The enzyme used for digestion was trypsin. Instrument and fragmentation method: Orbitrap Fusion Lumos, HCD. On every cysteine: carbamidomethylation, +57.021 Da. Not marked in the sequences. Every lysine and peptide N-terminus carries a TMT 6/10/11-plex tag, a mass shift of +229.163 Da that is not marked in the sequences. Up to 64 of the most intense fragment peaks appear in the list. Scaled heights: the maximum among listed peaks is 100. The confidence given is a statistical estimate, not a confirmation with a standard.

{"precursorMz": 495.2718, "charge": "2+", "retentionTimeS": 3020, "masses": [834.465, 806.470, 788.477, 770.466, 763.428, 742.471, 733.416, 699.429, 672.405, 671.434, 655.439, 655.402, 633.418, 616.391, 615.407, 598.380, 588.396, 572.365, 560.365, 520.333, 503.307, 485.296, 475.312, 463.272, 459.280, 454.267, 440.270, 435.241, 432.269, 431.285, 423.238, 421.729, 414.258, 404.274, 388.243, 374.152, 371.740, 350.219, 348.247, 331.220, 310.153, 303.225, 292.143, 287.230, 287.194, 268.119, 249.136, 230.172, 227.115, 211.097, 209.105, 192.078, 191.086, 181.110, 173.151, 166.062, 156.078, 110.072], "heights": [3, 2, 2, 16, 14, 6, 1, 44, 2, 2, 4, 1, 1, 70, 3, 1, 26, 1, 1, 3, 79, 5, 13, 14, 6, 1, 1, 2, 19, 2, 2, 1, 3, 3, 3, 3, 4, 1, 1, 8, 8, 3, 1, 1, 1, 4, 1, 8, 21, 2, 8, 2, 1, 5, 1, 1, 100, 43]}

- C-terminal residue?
  The residue is histidine (H).

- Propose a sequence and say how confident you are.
  * TTAIM[+15.9949]AH [99%]

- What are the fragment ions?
  110.072 = imm. H, 156.078 = y1, 209.105 = y2-H2O, 227.115 = y2, 230.172 = intact tag, 303.225 = a1, 310.153 = y3-CH4SO, 331.220 = b1, 374.152 = y3, 404.274 = a2, 414.258 = b2-H2O, 423.238 = y4-CH4SO, 432.269 = b2, 463.272 = p-CH4SO++, 475.312 = a3, 485.296 = b3-H2O, 503.307 = b3, 588.396 = a4, 598.380 = b4-H2O, 616.391 = b4, 699.429 = b5-CH4SO, 763.428 = b5, 770.466 = b6-CH4SO, 806.470 = a6, 834.465 = b6